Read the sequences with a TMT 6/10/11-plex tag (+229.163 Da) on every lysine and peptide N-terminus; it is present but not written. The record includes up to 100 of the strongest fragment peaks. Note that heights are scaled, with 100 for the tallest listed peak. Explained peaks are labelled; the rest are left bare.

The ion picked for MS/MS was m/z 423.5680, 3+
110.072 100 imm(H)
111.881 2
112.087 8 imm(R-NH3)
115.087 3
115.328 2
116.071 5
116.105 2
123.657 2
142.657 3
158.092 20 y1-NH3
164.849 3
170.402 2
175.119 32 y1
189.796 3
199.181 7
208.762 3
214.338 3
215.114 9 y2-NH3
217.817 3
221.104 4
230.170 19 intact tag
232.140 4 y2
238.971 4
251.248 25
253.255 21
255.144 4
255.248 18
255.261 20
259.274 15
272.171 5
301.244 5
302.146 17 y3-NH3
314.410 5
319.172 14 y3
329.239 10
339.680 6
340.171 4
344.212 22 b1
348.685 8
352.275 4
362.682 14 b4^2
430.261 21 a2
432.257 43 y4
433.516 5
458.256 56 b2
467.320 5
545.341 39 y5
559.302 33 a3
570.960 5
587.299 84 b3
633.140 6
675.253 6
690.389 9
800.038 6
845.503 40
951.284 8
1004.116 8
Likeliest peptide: NNEHLLSGR
P(correct): 99%
Calculated monoisotopic mass: 1267.6836 Da
Error: -1.1 ppm
Cleavages seen: 8 of 8
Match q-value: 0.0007
Organism: Pisum sativum
Residues the ladder does not order: none

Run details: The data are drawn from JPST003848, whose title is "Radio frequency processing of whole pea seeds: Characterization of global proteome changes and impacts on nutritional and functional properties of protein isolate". Organism(s): Lathyrus oleraceus subsp. oleraceus. Sample conditions: material: seed protein isolate. Digestion of the proteins employed trypsin. The mass spectrometer used for acquisition was Q Exactive.